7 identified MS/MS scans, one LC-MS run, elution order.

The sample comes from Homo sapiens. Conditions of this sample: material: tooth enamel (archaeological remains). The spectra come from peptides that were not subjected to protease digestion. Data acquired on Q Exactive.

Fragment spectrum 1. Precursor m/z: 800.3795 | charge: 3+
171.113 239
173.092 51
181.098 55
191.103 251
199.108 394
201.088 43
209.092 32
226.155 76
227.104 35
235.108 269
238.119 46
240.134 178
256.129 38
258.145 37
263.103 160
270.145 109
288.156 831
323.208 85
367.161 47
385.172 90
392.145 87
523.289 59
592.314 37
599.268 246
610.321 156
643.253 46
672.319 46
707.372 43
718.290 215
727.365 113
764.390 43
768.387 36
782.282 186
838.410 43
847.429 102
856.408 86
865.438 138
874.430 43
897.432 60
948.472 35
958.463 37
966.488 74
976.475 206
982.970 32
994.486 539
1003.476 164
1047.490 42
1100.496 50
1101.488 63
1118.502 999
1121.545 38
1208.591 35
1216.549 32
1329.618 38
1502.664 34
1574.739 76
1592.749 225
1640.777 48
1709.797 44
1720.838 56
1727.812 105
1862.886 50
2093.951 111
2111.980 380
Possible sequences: {"DFEKPKEEDPPKAESPGTEPTA": "probable"}
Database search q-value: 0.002
From protein: Enamelin (ENAM, Q9NRM1)
Peaks accounted for: 171.11 [internal PT-28] | 173.09 [y2-18] | 181.10 [internal PT-18] | 191.10 [y2] | 199.11 [internal PT] | 201.09 [internal AE] | 209.09 [internal EP-18] | 226.16 [internal KP] | 227.10 [internal EP] | 235.11 [a2] | 238.12 [internal PGT-18] | 240.13 [internal EK-18] | 256.13 [internal PGT] | 258.15 [internal EK] | 263.10 [b2] | 270.15 [y3-18] | 288.16 [y3] | 323.21 [internal PPK] | 385.17 [internal AESP] | 392.15 [b3] | 523.29 [internal PPKAE] | 599.27 [internal PKEED] | 610.32 [internal PPKAES] | 672.32 [y7] | 874.43 [b7] | 982.97 [b18-18(2+)] | 1003.48 [b8] | 1047.49 [b19-18(2+)] | 1100.50 [b9-18] | 1118.50 [b9] | 1640.78 [b14] | 1709.80 [b15-18] | 1727.81 [b15] | 2093.95 [b19-18] | 2111.98 [b19]

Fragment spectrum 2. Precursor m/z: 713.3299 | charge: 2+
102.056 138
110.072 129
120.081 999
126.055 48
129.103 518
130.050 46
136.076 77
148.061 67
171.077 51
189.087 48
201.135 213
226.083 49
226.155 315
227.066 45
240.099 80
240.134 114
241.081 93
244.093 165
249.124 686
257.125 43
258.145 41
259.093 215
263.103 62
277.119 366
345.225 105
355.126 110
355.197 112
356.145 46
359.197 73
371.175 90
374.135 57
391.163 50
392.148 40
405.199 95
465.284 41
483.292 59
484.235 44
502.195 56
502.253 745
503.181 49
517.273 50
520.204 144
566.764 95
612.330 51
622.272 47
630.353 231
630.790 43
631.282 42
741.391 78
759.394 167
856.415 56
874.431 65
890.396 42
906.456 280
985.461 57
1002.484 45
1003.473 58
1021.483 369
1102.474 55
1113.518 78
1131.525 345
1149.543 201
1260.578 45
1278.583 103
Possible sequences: {"FEQDFEKPKEE": "secure"}
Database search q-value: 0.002
From protein: Enamelin (ENAM, Q9NRM1)
Peaks accounted for: 102.06 [imm E] | 120.08 [imm F] | 130.05 [y1-18] | 148.06 [y1] | 226.16 [internal KP] | 240.13 [internal EK-18] | 244.09 [internal QD] | 249.12 [a2] | 258.15 [internal EK] | 259.09 [y2-18] | 263.10 [internal DF] | 277.12 [b2] | 355.20 [internal EKP] | 374.14 [internal DFE-18] | 391.16 [internal QDF] | 392.15 [internal DFE] | 405.20 [y3] | 483.29 [internal EKPK] | 484.24 [y4-18] | 502.20 [b4-18] | 502.25 [y4] | 503.18 [b4-17] | 520.20 [b4] | 566.76 [b9-17(2+)] | 612.33 [y5-18] | 630.35 [y5] | 630.79 [b10-18(2+)] | 631.28 [b10-17(2+)] | 741.39 [y6-18] | 759.39 [y6] | 906.46 [y7] | 1003.47 [y8-18] | 1021.48 [b8] | 1131.53 [b9-18] | 1149.54 [b9] | 1260.58 [b10-18] | 1278.58 [b10]

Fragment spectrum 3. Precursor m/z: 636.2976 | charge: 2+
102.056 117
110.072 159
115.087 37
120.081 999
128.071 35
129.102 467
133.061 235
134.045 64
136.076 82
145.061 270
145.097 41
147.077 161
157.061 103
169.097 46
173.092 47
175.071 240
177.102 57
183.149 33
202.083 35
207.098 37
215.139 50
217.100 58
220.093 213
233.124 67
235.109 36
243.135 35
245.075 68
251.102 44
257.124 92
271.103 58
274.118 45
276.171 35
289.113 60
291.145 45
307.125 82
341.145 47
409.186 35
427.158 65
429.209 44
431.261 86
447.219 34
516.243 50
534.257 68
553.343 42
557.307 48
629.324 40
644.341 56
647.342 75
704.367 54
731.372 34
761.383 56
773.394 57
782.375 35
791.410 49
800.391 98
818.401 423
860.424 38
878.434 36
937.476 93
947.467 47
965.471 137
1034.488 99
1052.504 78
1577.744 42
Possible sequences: {"SSSKGSLGGGFSSGG": "secure"}
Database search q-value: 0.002
From protein: Keratin, type I cytoskeletal 10 (KRT10, P13645)
Peaks accounted for: 120.08 [imm F] | 133.06 [y2] | 145.06 [internal GS] | 147.08 [a2] | 157.06 [b2-18] | 175.07 [b2] | 202.08 [y3-18] | 217.10 [internal FS-18] | 220.09 [y3] | 235.11 [internal FS] | 289.11 [y4-18] | 307.13 [y4] | 429.21 [b5-18] | 447.22 [b5] | 516.24 [b6-18] | 534.26 [b6] | 629.32 [b7-18] | 647.34 [b7] | 704.37 [b8] | 761.38 [b9] | 800.39 [b10-18] | 818.40 [b10] | 937.48 [a11] | 947.47 [b11-18] | 965.47 [b11] | 1034.49 [b12-18] | 1052.50 [b12]

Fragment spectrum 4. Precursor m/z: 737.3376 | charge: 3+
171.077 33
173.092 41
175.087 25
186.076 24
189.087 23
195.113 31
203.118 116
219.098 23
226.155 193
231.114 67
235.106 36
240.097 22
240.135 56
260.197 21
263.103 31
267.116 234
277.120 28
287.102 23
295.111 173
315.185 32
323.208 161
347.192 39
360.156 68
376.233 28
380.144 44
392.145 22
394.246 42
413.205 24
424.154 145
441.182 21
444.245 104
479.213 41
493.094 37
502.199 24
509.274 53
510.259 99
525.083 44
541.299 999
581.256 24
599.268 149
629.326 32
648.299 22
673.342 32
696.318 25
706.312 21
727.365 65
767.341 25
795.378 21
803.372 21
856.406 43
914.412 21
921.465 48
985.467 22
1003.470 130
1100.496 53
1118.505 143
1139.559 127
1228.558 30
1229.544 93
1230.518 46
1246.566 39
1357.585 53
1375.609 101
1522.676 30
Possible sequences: {"M[Oxidation]FEQDFEKPKEEDPPKAE": "probable"}
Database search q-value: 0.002
From protein: Enamelin (ENAM, Q9NRM1)
Peaks accounted for: 195.11 [internal PP] | 219.10 [y2] | 226.16 [internal KP] | 231.11 [b2-64] | 235.11 [internal DF-28] | 263.10 [internal DF] | 267.12 [a2] | 277.12 [internal FE] | 295.11 [b2] | 323.21 [internal PPK] | 347.19 [y3] | 360.16 [b3-64] | 392.15 [internal DFE] | 394.25 [internal PPKA] | 424.15 [b3] | 444.25 [y4] | 541.30 [y5] | 599.27 [internal PKEED] | 696.32 [internal PKEEDP] | 914.41 [y8] | 1139.56 [y10]

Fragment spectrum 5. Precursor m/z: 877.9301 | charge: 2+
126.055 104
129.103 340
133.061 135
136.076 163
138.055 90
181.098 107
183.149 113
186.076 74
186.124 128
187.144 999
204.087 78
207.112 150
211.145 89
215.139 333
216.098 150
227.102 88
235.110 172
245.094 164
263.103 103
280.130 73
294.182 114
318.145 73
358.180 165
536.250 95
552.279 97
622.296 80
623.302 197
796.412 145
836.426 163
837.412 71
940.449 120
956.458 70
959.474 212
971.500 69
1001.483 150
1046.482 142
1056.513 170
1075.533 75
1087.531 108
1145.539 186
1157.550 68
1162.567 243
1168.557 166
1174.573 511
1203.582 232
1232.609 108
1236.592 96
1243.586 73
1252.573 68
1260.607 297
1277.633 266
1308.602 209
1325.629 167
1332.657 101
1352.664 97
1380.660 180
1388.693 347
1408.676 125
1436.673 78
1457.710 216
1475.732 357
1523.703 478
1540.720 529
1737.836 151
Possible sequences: {"TLSQYSRYGFGKSFN": "secure"}
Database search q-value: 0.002
From protein: Ameloblastin (AMBN, Q9NP70)
Peaks accounted for: 133.06 [y1] | 136.08 [imm Y] | 186.12 [internal GK] | 187.14 [a2] | 207.11 [internal SF-28] | 215.14 [b2] | 216.10 [internal SQ] | 235.11 [internal SF] | 263.10 [y2-17] | 280.13 [y2] | 552.28 [y5] | 622.30 [b11-17(2+)] | 836.43 [b7] | 1056.51 [b9] | 1075.53 [y9] | 1145.54 [y10-17] | 1162.57 [y10] | 1203.58 [b10] | 1232.61 [a11] | 1243.59 [b11-17] | 1260.61 [b11] | 1308.60 [y11-17] | 1325.63 [y11] | 1388.69 [b12] | 1436.67 [y12-17] | 1457.71 [b13-18] | 1475.73 [b13] | 1523.70 [y13-17] | 1540.72 [y13]

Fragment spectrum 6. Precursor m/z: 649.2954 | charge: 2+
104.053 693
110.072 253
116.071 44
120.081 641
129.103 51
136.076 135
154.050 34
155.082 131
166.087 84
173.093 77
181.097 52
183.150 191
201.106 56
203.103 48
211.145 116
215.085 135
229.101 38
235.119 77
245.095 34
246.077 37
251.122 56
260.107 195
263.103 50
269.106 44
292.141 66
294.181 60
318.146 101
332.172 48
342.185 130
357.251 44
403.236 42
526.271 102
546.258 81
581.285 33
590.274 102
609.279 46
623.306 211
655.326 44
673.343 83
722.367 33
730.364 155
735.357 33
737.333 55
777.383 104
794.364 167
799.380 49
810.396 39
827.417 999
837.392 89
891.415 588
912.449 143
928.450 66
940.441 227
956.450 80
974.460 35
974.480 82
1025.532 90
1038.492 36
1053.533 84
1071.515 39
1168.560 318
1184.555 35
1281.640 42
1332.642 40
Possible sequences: {"GAMFPGFGGM[Oxidation]RPG": "secure"}
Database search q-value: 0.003
From protein: Ameloblastin (AMBN, Q9NP70)
Peaks accounted for: 104.05 [imm M] | 120.08 [imm F] | 155.08 [y2-18] | 173.09 [y2] | 260.11 [b3] | 526.27 [y6-64] | 590.27 [y6] | 673.34 [y7-64] | 730.36 [y8-64] | 794.36 [y8] | 827.42 [y9-64] | 891.42 [y9] | 974.48 [y10-64] | 1038.49 [y10]

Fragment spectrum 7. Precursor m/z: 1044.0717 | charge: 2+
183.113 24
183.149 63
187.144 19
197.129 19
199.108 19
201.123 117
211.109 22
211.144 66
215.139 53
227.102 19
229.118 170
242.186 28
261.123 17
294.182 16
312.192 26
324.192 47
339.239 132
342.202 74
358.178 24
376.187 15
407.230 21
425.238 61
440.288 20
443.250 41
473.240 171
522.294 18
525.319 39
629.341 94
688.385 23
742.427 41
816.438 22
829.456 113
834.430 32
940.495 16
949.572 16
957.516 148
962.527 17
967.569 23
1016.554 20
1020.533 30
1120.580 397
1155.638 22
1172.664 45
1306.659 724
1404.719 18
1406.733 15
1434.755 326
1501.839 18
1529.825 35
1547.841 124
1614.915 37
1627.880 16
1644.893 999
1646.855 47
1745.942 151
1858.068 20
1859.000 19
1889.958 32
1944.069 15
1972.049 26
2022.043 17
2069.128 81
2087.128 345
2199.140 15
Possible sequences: {"EVLTPLKWYQSIRPPYP": "secure"}
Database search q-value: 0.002
From protein: Amelogenin, X isoform (AMELX, Q99217)
Peaks accounted for: 183.15 [internal PL-28] | 187.14 [internal LT-28] | 197.13 [internal LT-18] | 199.11 [internal TP] | 201.12 [a2] | 211.11 [b2-18] | 211.14 [internal PL] | 215.14 [internal LT] | 229.12 [b2] | 242.19 [internal LK] | 261.12 [y2-18] | 294.18 [internal LTP-18] | 312.19 [internal LTP] | 324.19 [b3-18] | 339.24 [internal PLK] | 342.20 [b3] | 358.18 [y3-18] | 376.19 [y3] | 425.24 [b4-18] | 440.29 [internal TPLK] | 443.25 [b4] | 473.24 [y4] | 522.29 [b5-18] | 525.32 [internal PLKW] | 629.34 [y5] | 688.39 [internal PLKWY] | 742.43 [y6] | 816.44 [internal PLKWYQ] | 829.46 [y7] | 940.50 [y8-17] | 957.52 [y8] | 967.57 [b8] | 1120.58 [y9] | 1306.66 [y10] | 1434.76 [y11] | 1529.83 [y12-18] | 1547.84 [y12] | 1614.92 [b13] | 1644.89 [y13] | 1745.94 [y14] | 2087.13 [precursor]